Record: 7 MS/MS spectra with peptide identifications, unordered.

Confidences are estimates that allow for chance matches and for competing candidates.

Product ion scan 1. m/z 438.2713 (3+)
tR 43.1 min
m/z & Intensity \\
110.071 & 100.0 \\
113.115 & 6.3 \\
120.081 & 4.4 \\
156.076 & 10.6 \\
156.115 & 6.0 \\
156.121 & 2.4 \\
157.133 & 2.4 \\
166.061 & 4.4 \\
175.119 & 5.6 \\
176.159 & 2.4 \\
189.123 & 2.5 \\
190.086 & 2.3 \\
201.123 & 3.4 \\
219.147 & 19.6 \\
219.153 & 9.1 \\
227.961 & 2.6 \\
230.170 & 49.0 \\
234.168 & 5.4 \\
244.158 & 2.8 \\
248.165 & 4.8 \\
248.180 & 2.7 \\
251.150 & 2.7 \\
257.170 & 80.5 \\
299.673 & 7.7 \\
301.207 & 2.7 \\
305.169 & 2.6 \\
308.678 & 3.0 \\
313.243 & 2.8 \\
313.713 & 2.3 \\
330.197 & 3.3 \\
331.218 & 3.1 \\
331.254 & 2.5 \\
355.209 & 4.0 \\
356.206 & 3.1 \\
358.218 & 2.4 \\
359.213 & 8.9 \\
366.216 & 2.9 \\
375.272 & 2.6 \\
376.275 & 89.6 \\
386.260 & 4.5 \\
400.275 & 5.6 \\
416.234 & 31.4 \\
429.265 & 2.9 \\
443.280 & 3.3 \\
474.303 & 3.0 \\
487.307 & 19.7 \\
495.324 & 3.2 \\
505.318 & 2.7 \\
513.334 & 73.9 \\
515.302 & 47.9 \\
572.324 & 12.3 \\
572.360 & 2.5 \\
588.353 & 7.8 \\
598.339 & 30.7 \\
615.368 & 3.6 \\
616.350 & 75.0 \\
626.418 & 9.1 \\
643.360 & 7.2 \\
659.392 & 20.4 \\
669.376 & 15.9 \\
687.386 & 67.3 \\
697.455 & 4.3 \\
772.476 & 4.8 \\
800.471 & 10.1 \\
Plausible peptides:
- [TMT6plex]-EGVTAIHK[TMT6plex] - almost certain
Cleavages seen: 7 of 7
Protein's organism: Drosophila melanogaster
Observed mass: 1311.792 Da
Stretches of unproven order: none
Explained peaks:
H immonium: 110.071
int(VT): 201.123
tag ion: 230.170
int(IH): 251.150
y2 2+: 257.170
y3 2+: 313.713
a1: 331.218
b1: 359.213
y1: 376.275
b2: 416.234
a3: 487.307
y2-H2O: 495.324
y2: 513.334
b3: 515.302
a4: 588.353
b4-H2O: 598.339
b4: 616.350
y3: 626.418
a5: 659.392
b5-H2O: 669.376
b5: 687.386
y4: 697.455
a6: 772.476
b6: 800.471

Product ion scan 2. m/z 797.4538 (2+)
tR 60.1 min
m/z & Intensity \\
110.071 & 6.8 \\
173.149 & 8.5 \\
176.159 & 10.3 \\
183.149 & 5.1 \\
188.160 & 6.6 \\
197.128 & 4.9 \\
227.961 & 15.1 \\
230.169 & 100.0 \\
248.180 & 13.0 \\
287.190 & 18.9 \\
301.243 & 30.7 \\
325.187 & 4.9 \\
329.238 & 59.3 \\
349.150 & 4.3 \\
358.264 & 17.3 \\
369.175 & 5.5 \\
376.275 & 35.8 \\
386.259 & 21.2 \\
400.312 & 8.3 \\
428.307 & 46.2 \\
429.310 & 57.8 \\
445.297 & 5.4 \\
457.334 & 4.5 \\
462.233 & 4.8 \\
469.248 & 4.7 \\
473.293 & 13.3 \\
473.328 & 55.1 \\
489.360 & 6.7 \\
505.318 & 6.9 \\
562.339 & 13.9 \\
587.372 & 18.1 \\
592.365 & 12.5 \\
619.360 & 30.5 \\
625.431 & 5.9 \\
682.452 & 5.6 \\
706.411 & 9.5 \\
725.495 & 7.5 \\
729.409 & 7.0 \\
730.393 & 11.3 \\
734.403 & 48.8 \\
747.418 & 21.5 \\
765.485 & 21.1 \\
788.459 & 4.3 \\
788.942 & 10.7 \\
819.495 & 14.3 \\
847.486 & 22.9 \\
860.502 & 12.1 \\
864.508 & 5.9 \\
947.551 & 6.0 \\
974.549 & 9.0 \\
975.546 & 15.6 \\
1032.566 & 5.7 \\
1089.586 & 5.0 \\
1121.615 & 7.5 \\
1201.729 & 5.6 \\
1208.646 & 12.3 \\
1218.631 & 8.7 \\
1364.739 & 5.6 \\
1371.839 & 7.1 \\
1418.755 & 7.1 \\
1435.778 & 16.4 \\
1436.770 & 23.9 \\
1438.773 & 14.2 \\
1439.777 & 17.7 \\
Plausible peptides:
- [TMT6plex]-GVSFNIQGGEK[TMT6plex] - almost certain
Cleavages seen: 10 of 10
Protein's organism: Drosophila melanogaster
Observed mass: 1592.893 Da
Stretches of unproven order: none
Explained peaks:
tag ion: 230.169
b1: 287.190
int(SFN): 349.150
a2: 358.264
y1: 376.275
b2: 386.259
a3: 445.297
int(SFNI): 462.233
b3: 473.293
y2: 505.318
y3: 562.339
y4: 619.360
a5: 706.411
y5-H2O: 729.409
y5-NH3: 730.393
b5: 734.403
y5: 747.418
prec-NH3 2+: 788.942
a6: 819.495
b6: 847.486
y6: 860.502
a7: 947.551
y7: 974.549
b7: 975.546
b8: 1032.566
b9: 1089.586
y8: 1121.615
y9: 1208.646
b10: 1218.631

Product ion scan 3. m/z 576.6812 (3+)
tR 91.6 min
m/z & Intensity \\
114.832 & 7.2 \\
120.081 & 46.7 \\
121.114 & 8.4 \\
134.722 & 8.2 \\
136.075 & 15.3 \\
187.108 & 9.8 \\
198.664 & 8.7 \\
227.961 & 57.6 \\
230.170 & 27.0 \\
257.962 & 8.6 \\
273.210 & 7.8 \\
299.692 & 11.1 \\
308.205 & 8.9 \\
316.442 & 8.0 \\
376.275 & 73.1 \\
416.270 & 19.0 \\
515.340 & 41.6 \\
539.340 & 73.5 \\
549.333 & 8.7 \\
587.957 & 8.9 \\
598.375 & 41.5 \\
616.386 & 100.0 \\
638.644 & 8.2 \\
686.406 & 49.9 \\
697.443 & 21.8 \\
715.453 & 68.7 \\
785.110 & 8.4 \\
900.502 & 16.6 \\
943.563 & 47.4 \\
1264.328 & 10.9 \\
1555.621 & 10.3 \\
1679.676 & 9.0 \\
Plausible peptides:
- [TMT6plex]-SVVTVIDVFYK[TMT6plex] - almost certain
Cleavages seen: 9 of 10
Protein's organism: Homo sapiens
Observed mass: 1727.022 Da
Stretches of unproven order: S1-V2
Explained peaks:
F immonium: 120.081
Y immonium: 136.075
tag ion: 230.170
y1: 376.275
b2: 416.270
b3: 515.340
y2: 539.340
b4-H2O: 598.375
b4: 616.386
y3: 686.406
b5-H2O: 697.443
b5: 715.453
y5: 900.502
b7: 943.563

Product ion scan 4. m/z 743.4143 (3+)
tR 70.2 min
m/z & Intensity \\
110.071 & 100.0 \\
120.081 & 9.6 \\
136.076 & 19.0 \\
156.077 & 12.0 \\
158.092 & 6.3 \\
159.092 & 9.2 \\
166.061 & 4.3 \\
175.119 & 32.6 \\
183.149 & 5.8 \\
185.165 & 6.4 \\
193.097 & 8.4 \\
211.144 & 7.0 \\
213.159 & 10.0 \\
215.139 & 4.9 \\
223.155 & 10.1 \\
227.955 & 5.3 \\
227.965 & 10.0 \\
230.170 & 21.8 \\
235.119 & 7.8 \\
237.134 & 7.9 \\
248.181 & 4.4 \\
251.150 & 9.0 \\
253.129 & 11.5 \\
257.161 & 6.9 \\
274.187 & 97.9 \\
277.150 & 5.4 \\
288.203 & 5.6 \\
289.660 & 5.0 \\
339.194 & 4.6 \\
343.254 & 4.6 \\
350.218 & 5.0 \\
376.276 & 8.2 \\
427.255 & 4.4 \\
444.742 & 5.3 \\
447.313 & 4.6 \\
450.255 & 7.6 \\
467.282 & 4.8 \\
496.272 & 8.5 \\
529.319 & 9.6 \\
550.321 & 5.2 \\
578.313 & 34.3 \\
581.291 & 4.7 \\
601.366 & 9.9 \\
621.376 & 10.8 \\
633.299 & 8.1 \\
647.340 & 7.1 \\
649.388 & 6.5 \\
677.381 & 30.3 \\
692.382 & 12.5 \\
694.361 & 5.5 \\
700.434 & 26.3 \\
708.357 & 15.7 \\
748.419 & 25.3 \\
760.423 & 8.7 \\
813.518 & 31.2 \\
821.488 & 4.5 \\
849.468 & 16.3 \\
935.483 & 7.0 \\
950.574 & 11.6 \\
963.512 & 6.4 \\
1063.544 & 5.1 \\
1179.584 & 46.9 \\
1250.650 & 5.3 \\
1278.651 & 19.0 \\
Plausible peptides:
- [TMT6plex]-GYQVATGGTDVHLVLVDVR - almost certain
Cleavages seen: 13 of 18
Observed mass: 2227.221 Da
Stretches of unproven order: G1-Y2, T9-D10, L15-D17
Explained peaks:
H immonium: 110.071
Y immonium: 136.076
y1-NH3: 158.092
y1: 175.119
int(LV-CO): 185.165
int(LV): 213.159
int(HL-CO): 223.155
tag ion: 230.170
int(VH): 237.134
int(HL): 251.150
y2-NH3: 257.161
y2: 274.187
int(VHL): 350.218
int(VLVD): 427.255
b2: 450.255
y8-NH3 2+: 467.282
a3: 550.321
b3: 578.313
y5: 601.366
a4: 649.388
b4: 677.381
y6: 700.434
b12 2+: 708.357
b5: 748.419
y7: 813.518
b6: 849.468
y8: 950.574
b8: 963.512
b10: 1179.584
a11: 1250.650
b11: 1278.651

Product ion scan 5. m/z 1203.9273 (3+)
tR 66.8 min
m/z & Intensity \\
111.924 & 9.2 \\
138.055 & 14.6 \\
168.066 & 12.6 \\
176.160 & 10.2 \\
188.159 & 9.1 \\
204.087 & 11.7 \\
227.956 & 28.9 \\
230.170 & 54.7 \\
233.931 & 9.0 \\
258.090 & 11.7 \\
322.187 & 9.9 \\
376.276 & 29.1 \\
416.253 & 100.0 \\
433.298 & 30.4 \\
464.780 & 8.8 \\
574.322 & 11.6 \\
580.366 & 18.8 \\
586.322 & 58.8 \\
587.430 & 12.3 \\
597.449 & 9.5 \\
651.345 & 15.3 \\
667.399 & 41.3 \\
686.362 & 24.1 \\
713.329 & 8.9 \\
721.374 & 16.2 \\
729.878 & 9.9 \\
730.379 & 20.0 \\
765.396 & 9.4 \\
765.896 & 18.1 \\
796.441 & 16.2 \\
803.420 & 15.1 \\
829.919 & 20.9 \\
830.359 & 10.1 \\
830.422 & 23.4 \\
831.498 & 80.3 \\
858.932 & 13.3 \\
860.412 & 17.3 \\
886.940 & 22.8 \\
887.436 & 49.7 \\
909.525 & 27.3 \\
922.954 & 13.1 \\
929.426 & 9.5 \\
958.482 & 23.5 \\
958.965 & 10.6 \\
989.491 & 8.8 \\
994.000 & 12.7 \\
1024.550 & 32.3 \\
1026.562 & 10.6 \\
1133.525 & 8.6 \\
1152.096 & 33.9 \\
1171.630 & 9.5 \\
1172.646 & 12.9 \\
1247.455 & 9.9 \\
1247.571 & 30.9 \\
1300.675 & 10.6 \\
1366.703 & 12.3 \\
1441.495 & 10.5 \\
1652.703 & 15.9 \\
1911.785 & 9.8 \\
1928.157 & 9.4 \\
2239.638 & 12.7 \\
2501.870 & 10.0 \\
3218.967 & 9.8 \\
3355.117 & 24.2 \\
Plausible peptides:
- [TMT6plex]-K[TMT6plex]EDPQDEASAEGGAAAEEDNLDLESFGK[TMT6plex] - almost certain
Cleavages seen: 18 of 27
Protein's organism: Drosophila melanogaster
Observed mass: 3608.760 Da
Stretches of unproven order: E2-D3, Q5-D6, A14-E18, D19-L21
Explained peaks:
tag ion: 230.170
y1: 376.276
b3 2+: 416.253
y2: 433.298
b4 2+: 464.780
y3: 580.366
b6 2+: 586.322
b1: 587.430
y4: 667.399
b8 2+: 686.362
b9 2+: 729.878
b10 2+: 765.396
y5: 796.441
b11 2+: 829.919
b11 2+ isotope: 830.422
b3: 831.498
b13 2+: 886.940
y6: 909.525
y7: 1024.550
b6: 1171.630
b7: 1300.675
y10: 1366.703

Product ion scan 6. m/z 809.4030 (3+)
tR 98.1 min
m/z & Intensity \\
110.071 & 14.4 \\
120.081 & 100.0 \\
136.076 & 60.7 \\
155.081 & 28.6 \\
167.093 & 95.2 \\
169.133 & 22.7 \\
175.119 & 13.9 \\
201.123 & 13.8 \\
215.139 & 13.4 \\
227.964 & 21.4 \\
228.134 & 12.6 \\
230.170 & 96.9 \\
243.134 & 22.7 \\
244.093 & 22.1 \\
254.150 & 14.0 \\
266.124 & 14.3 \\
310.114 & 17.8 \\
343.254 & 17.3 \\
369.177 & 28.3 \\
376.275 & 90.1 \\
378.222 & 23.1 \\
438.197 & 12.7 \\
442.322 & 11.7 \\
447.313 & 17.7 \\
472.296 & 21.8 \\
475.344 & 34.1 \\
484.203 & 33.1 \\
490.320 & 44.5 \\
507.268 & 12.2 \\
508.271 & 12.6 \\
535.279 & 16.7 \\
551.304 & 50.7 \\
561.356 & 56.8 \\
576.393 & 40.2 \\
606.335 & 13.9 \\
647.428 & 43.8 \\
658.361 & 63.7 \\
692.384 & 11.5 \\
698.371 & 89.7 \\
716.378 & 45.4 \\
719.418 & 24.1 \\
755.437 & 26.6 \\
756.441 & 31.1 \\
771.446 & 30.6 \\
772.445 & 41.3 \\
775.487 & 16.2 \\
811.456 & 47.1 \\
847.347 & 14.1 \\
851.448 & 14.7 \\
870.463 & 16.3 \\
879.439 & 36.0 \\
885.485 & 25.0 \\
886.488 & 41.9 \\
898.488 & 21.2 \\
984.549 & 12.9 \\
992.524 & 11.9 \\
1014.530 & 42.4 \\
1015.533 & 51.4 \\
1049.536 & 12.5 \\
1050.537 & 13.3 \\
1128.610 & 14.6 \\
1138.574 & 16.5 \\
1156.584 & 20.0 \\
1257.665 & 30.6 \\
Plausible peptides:
- [TMT6plex]-DGSLNYIEENDEVLVAGFGR - highly likely
Cleavages seen: 7 of 19
Protein's organism: Drosophila melanogaster
Observed mass: 2425.187 Da
Stretches of unproven order: D1-N5, E8-V13, A16-G19
Explained peaks:
F immonium: 120.081
Y immonium: 136.076
y1: 175.119
int(VAG): 228.134
tag ion: 230.170
y5: 507.268
y6: 606.335
b5-H2O: 698.371
b5: 716.378
y7: 719.418
a6: 851.448
b6: 879.439
b7: 992.524

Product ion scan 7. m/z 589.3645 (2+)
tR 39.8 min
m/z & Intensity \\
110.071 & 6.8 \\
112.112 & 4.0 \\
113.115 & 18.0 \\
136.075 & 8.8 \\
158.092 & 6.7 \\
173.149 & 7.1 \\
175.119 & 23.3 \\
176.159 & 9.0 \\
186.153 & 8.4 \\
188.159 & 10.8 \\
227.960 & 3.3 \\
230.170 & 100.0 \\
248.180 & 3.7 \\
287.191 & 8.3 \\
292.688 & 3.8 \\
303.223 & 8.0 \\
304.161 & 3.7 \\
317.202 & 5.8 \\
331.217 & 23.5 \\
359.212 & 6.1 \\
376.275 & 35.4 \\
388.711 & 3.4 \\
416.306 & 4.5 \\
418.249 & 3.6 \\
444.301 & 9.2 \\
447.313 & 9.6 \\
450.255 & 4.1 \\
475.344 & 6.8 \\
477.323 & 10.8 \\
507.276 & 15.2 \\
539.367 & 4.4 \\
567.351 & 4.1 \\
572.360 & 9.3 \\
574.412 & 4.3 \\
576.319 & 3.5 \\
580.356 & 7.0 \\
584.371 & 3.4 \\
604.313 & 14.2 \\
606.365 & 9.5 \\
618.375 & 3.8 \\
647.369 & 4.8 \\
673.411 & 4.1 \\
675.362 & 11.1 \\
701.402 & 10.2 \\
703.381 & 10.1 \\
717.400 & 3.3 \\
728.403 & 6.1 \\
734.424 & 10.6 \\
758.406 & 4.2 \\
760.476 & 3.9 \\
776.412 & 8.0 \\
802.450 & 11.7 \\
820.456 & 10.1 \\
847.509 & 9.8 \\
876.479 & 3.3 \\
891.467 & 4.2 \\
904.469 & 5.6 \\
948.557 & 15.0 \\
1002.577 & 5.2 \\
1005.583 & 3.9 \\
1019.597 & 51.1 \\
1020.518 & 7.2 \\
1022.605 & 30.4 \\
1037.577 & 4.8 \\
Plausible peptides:
- [TMT6plex]-STGEVVK[TMT6plex] - almost certain
Cleavages seen: 5 of 6
Protein's organism: Drosophila melanogaster
Observed mass: 1176.714 Da
Stretches of unproven order: G3-E4
Explained peaks:
tag ion: 230.170
b1: 317.202
y1: 376.275
b2: 418.249
y2: 475.344
y3: 574.412
a4: 576.319
prec-H2O 2+: 580.356
b4: 604.313
b5: 703.381
y5: 760.476
b6: 802.450

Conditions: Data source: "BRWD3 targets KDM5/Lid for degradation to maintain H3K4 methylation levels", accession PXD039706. The sample under study is from Drosophila melanogaster. Recorded for this sample: material: embryos; time: 18-24 h after egg laying; extract: anti-HA immunoprecipitation; mixed conditions: BRWD3-HA IP and Oregon-R control IP, 3 replicates each. The peptides result from digestion with trypsin. The peptide ions were fragmented by HCD; the mass spectrometer was Orbitrap Fusion.